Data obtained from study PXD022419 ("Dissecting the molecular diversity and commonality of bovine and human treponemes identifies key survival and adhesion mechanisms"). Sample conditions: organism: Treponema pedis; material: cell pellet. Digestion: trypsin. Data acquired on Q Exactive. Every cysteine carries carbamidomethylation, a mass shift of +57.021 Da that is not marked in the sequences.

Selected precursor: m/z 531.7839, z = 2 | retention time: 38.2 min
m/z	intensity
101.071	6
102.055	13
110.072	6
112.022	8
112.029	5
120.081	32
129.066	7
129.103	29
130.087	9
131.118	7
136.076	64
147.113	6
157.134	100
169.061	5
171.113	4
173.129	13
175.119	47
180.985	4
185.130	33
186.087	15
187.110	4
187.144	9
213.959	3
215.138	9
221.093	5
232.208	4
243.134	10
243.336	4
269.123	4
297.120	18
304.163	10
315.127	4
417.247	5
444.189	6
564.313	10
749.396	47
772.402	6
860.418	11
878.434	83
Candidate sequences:
#1 ALEGQFLER: 99%
Chemical formula: C47H75N13O15; Monoisotopic mass: 1061.5506 Da; Bonds covered: 6 of 8; From protein: Uncharacterized protein (TPE_2434, S6A1U2); Protein positions: 169-177; Residues the ladder does not order: A1-L2, G4-Q5
Ions assigned: 175.119 (y1), 304.163 (y2), 417.247 (y3), 564.313 (y4), 749.396 (y6), 878.434 (y7), 185.130 (b2), 157.134 (a2), 186.087 (int GQ), 215.138 (int LE-CO), 243.134 (int LE), 101.071 (imm. Q), 102.055 (imm. E), 120.081 (imm. F)